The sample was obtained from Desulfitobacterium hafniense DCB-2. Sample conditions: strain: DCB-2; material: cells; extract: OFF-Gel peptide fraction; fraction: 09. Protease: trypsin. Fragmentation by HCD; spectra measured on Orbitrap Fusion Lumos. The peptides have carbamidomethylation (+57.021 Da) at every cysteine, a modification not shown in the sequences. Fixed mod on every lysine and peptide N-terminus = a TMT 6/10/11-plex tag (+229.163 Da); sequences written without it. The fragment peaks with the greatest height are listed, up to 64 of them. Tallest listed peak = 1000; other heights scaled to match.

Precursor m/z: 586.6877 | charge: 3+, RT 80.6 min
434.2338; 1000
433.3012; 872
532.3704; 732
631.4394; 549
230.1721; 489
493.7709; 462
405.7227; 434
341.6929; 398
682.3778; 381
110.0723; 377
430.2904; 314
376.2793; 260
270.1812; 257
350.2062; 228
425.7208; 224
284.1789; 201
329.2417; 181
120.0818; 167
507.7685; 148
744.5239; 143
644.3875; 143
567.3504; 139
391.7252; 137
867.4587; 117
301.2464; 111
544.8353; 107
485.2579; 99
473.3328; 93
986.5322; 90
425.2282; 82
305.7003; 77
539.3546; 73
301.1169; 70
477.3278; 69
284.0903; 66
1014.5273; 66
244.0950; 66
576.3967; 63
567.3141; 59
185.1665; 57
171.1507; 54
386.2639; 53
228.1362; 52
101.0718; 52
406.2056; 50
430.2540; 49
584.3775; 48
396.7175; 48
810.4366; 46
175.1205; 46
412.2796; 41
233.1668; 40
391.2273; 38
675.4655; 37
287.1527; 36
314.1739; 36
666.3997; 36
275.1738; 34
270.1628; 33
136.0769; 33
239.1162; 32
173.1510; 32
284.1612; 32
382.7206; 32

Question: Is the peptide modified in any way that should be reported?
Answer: Negative.

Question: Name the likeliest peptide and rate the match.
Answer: VTHDQGFIVVGK, probability 0.99

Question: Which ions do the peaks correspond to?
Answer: 434.2338 is b6++, 433.3012 is y2, 532.3704 is y3, 631.4394 is y4, 230.1721 is cleaved tag, 405.7227 is b5++, 341.6929 is b4++, 682.3778 is b4, 110.0723 is imm. H, 430.2904 is b2, 376.2793 is y1, 425.7208 is b6-NH3++, 284.1789 is b3++, 329.2417 is b1, 120.0818 is imm. F, 507.7685 is b7++, 744.5239 is y5, 567.3504 is b3, 867.4587 is b6, 301.2464 is a1, 986.5322 is a7, 425.2282 is b6-H2O++, 539.3546 is a3, 301.1169 is internal DQG, 1014.5273 is b7, 244.0950 is internal DQ, 101.0718 is imm. Q, 396.7175 is b5-H2O++, 810.4366 is b5, 412.2796 is b2-H2O, 275.1738 is b3-H2O++, 239.1162 is internal TH